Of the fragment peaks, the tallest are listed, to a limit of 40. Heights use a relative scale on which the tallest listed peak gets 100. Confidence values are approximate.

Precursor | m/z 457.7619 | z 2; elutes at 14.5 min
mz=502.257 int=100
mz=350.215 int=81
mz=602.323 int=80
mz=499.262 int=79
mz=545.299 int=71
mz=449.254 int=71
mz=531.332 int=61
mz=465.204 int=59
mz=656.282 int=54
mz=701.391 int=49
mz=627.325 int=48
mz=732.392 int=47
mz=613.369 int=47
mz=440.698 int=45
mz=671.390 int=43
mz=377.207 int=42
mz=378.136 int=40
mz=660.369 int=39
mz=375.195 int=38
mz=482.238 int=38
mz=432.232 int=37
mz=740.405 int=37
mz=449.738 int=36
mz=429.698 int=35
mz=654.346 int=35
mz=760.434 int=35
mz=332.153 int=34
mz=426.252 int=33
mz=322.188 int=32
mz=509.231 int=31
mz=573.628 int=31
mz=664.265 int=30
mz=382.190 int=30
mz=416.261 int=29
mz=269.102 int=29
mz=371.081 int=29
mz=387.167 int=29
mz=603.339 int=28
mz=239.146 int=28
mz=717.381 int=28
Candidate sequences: {"[Carbamidomethyl]-RVADQLR": "75%"}
Marked peaks: y5 at 602.323 | b4 at 499.262 | parent-NH3 2+ at 449.254 | y6 at 701.391 | b5 at 627.325 | b4-NH3 at 482.238 | b6 at 740.405 | y3 at 416.261

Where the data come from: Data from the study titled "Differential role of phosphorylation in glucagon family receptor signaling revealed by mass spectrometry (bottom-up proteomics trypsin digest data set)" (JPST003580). Source organism: Homo sapiens. Conditions of this sample: strain: FreeStyle 293-F; material: cells; treatment: vehicle (DMSO); time: 10 min. Protease for the digest: trypsin.